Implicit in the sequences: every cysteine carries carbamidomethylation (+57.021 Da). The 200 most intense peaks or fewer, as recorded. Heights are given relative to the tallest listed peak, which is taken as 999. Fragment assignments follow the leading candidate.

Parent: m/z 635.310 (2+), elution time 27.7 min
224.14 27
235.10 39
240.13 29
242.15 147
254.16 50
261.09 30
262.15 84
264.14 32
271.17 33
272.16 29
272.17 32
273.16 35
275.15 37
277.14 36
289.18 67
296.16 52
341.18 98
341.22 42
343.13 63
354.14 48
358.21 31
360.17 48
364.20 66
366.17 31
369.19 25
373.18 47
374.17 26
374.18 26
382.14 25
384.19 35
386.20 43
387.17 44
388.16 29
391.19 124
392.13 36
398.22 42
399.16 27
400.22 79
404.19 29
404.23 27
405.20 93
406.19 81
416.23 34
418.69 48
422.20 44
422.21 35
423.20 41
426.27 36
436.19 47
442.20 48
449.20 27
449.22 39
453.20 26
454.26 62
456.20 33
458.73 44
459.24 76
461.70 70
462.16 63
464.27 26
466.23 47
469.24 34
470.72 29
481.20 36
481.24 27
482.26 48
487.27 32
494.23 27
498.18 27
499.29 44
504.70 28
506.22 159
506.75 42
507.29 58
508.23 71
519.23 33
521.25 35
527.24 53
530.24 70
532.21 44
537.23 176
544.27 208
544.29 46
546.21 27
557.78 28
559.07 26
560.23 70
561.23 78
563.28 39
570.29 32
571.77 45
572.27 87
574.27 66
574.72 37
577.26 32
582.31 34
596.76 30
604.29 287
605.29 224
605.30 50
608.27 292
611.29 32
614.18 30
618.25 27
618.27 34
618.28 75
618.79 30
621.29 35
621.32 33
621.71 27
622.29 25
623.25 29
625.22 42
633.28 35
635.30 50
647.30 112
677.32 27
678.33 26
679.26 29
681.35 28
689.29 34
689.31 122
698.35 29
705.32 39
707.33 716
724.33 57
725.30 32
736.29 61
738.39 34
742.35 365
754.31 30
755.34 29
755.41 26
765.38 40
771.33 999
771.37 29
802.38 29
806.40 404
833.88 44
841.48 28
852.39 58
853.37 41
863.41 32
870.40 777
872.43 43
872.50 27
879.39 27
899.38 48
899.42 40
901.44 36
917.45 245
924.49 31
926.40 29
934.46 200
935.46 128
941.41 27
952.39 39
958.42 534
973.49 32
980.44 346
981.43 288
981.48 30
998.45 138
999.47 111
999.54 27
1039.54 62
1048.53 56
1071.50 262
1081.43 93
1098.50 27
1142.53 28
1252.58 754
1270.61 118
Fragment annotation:
- 422.20: y3
- 537.23: y4
- 608.27: y5
- 771.33: y6
- 870.40: y7
- 998.45: y8
- 272.16: b3
- 400.22: b4
- 499.29: b5
- 404.19: y3-H2O
- 544.27: y5-CH4SO
- 707.33: y6-CH4SO
- 754.31: y6-NH3
- 806.40: y7-CH4SO
- 852.39: y7-H2O
- 853.37: y7-NH3
- 934.46: y8-CH4SO
- 980.44: y8-H2O
- 482.26: b5-NH3
- 341.22: internal LQV
- 391.19: internal QVY
- 449.20: internal VYAD
- 462.16: internal ADQM(+15.99)
- 935.46: y8-CH4SO 13C
- 999.47: y8 13C
Proposed sequence: SALQVYADQM(+15.99)K, secure, 99%
Theoretical neutral mass: 1268.6071 Da; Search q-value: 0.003; From protein: Apolipoprotein A-I-2-like (LOC113115452, A0A6P6R1R5); Position in protein: 34-44

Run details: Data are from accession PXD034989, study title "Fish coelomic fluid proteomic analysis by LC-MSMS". Peptides were produced with trypsin as the protease. MS/MS acquired on timsTOF Pro.